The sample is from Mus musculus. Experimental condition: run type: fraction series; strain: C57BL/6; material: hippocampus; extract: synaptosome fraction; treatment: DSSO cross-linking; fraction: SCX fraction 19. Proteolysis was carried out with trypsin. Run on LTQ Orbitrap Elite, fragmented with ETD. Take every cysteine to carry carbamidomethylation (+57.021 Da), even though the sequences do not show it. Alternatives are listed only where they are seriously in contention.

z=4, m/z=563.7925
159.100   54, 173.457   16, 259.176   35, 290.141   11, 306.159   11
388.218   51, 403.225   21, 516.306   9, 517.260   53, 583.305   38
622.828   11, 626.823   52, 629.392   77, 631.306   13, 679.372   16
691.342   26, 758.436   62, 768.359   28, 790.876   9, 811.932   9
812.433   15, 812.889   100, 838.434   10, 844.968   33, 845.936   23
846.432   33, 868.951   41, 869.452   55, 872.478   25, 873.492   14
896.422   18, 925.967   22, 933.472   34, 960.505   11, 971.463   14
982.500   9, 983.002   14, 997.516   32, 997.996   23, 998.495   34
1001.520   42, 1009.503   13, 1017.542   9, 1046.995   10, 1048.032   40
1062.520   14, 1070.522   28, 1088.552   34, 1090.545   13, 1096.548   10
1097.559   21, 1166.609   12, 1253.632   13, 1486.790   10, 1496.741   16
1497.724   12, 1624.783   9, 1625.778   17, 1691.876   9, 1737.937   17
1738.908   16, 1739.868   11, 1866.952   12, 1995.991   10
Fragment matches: 306.159 [y(2) +MR], 1017.542 [y(8)], 159.100 [z(1) +R], 290.141 [z(2) +M], 403.225 [z(3) +L], 516.306 [z(4) +I], 629.392 [z(5) +L], 758.436 [z(6) +E], 872.478 [z(7) +N], 1001.520 [z(8) +E], 1088.552 [z(9) +S], 622.828 [z(10)++ +R], 679.372 [z(11)++ +L], 811.932 [z(13)++ +HQ], 868.951 [z(14)++ +N], 933.472 [z(15)++ +E], 997.996 [z(16)++ +E], 259.176 [c(2) +LQ], 388.218 [c(3) +E], 517.260 [c(4) +E], 631.306 [c(5) +N], 768.359 [c(6) +H], 896.422 [c(7) +Q], 1009.503 [c(8) +L], 583.305 [c(9)++ +R], 626.823 [c(10)++ +S], 691.342 [c(11)++ +E], 1624.783 [c(13) +NE], 812.889 [c(13)++], 925.967 [c(15)++ +LI], 1048.032 [c(17)++ +LM], 1866.952 [z(15)+H], 1995.991 [z(16)+H], 812.433 [z(13)++ isotope], 869.452 [z(14)++ isotope], 998.495 [z(16)++ isotope], 1625.778 [c(13) isotope]
Top candidate: LQEENHQLRSENELILMR (almost certain)
Theoretical neutral mass: 2251.1379 Da; Share of listed intensity explained: 72%; Bond coverage: 16 of 17; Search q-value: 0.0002; Precursor neutral mass: 2251.141 Da